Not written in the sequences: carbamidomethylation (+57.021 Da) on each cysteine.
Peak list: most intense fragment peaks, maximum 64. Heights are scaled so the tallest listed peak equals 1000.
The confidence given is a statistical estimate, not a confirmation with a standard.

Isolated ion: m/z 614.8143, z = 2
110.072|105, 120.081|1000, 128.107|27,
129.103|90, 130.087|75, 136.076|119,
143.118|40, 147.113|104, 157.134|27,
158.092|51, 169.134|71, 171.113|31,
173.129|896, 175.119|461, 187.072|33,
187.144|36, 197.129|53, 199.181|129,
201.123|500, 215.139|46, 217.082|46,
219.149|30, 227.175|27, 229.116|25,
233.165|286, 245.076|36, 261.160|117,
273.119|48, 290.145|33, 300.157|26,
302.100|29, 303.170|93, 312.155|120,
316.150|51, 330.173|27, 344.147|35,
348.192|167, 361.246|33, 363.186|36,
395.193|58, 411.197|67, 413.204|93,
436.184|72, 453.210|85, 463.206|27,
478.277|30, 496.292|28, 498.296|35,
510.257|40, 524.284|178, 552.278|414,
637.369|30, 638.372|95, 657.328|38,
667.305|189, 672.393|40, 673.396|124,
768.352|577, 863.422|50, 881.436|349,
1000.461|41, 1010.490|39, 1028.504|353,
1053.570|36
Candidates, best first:
  SLFLTDVYDR [99%]
Modifications: none
Calculated monoisotopic mass: 1227.6136 Da
Precursor error: +0.4 ppm
Bonds covered: 8 of 9
Observed mass: 1227.614 Da
Specificity: one end was not made by the enzyme
Residues whose order the peaks leave open: S1-L2
Explained peaks:
| m/z | ion |
|---|---|
| 120.081 | imm(F) |
| 136.076 | imm(Y) |
| 158.092 | y1-NH3 |
| 173.129 | a2 |
| 175.119 | y1 |
| 187.144 | internal LT-CO |
| 197.129 | internal LT-H2O |
| 201.123 | b2 |
| 215.139 | internal LT |
| 217.082 | internal TD |
| 233.165 | internal LF-CO |
| 261.160 | internal LF |
| 273.119 | y2-NH3 |
| 290.145 | y2 |
| 316.150 | internal TDV |
| 348.192 | b3 |
| 436.184 | y3-NH3 |
| 453.210 | y3 |
| 552.278 | y4 |
| 667.305 | y5 |
| 768.352 | y6 |
| 863.422 | y7-H2O |
| 881.436 | y7 |
| 1010.490 | y8-H2O |
| 1028.504 | y8 |

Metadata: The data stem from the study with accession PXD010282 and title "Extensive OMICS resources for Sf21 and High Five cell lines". Organisms in this study: Spodoptera frugiperda and Trichoplusia ni. Recorded for this sample: strain: Sf21; material: cells; extract: tryptic peptides, high pH reversed-phase prefractionated; method: MaxQuant Andromeda peak list, HCD FTMS. The digestion used trypsin. These are deconvoluted peaks, so an ion of higher charge, the precursor included, can appear at its 1+ m/z.